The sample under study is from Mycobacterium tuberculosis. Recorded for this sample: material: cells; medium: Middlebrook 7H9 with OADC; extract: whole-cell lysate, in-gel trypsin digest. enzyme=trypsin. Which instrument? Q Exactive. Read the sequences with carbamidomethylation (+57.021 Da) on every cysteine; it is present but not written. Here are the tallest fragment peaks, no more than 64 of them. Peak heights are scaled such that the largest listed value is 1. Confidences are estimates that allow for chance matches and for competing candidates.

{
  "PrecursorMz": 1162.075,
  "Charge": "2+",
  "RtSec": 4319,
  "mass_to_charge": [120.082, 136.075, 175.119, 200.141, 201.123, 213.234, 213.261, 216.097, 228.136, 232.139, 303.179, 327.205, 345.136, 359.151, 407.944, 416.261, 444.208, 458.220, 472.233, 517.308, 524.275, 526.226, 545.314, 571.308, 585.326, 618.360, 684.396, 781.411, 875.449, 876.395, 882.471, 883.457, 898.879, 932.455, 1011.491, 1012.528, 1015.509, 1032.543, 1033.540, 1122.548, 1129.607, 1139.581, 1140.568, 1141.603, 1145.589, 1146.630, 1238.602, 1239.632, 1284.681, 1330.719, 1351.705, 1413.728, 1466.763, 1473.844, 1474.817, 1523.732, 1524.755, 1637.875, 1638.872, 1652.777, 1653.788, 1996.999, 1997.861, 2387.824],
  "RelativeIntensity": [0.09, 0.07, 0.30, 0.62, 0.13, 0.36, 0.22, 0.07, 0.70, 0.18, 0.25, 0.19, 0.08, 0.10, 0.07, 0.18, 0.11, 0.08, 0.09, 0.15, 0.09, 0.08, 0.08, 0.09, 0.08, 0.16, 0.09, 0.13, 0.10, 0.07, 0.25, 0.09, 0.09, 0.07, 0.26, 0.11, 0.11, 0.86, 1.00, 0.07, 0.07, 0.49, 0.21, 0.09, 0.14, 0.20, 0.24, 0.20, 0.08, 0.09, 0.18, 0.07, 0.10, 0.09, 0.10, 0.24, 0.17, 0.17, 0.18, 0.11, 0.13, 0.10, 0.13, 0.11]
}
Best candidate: NIVTNEEGDLVQETYTTLAGR
Confidence: 99%
PTMs: none; Matched intensity: 39%; Species: Mycobacterium tuberculosis; Precursor neutral mass: 2322.135 Da; Order not shown by the fragments: N1-I2, T4-G8, L10-V11
Assignments: 228.136 b2, 200.141 a2, 1139.581 y10, 175.119 y1, 1011.491 y9, 303.179 y3, 882.471 y8, 327.205 b3, 1351.705 y12, 232.139 y2, 416.261 y4, 618.360 y6, 517.308 y5, 781.411 y7, 444.208 int(VTNE), 1466.763 y13, 524.275 b5-H2O, 1122.548 y10-NH3, 136.075 Y immonium